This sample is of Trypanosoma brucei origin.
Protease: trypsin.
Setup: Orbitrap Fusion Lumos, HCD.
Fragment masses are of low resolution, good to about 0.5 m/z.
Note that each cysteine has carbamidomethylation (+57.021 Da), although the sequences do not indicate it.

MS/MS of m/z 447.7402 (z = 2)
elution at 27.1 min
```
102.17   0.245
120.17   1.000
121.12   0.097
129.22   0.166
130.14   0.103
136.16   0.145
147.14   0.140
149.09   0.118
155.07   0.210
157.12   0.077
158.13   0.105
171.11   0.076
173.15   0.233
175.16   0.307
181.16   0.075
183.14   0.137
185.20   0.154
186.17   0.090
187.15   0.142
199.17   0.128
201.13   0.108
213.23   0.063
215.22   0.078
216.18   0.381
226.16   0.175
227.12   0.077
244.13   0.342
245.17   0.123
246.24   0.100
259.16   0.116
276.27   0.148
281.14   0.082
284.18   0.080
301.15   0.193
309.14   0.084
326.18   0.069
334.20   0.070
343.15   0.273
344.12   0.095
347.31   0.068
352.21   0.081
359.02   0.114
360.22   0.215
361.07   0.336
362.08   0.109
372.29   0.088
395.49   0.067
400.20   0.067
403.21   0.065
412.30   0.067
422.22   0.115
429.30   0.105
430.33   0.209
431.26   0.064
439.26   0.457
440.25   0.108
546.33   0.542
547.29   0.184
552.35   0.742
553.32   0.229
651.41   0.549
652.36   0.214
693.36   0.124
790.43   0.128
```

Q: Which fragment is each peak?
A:
175.16 y1
276.27 y2
552.35 y4
651.41 y5
244.13 b2
343.15 b3
157.12 y1-H2O
158.13 y1-NH3
259.16 y2-NH3
422.22 y3-NH3
226.16 b2-H2O
326.18 b3-NH3
216.18 a2
136.16 Y immonium
553.32 y4 isotope
652.36 y5 isotope

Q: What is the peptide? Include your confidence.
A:
* NEVIYTR (99%)

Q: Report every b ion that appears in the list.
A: b2 and b3.

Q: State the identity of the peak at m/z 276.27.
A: The peak at m/z 276.27 comes from y2, that is, the last 2 residues (TR), charge 1+.

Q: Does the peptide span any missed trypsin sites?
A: Count: 0.

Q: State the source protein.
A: Large ribosomal subunit protein uL4m (Tb11.02.3810, Q385G8), residues 14 to 20.